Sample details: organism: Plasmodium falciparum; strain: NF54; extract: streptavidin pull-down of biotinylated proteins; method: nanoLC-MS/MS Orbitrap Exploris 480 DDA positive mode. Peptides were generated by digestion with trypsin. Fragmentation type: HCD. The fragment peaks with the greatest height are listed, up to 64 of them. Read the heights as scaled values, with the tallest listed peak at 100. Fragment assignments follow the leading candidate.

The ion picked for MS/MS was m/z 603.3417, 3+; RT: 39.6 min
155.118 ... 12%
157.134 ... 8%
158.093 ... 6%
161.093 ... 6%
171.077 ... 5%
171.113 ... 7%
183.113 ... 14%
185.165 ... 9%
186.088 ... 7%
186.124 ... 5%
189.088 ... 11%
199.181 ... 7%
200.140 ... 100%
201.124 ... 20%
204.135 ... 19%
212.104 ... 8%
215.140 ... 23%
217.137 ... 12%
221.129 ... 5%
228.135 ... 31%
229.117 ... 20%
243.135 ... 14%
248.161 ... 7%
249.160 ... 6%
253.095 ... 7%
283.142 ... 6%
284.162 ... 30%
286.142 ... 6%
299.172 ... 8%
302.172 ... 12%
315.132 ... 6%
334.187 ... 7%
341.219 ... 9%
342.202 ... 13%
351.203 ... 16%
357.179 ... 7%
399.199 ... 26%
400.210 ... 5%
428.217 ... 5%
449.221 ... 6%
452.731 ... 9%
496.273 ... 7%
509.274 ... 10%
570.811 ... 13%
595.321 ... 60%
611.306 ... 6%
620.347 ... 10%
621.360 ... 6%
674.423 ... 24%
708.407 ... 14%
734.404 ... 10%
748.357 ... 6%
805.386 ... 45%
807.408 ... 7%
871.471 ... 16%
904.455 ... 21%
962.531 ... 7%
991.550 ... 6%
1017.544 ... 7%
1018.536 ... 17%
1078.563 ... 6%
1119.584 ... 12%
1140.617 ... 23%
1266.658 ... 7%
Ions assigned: 186.124 (y2-H2O) | 200.140 (a2) | 204.135 (y2) | 228.135 (b2) | 341.219 (b3) | 342.202 (internal LID) | 351.203 (y3) | 570.811 (y10++) | 620.347 (y11++) | 674.423 (y6) | 734.404 (y13++) | 1140.617 (y10)
Peptide: NLIDLVSQNHPLLFGK
Probability: 90%
Modifications: none; Elemental formula: C83H134N22O23; Precursor error: +2.2 ppm; Share of listed intensity explained: 31%; Observed mass: 1807.003 Da
Likely interfering peptide: IENALFTFYLPVHDK (3+), giving 243.135 (b2) | 357.179 (b3) | 399.199 (y3) | 428.217 (b4) | 595.321 (y5) | 708.407 (y6) | 871.471 (y7) | 1018.536 (y8) | 1119.584 (y9) | 1266.658 (y10)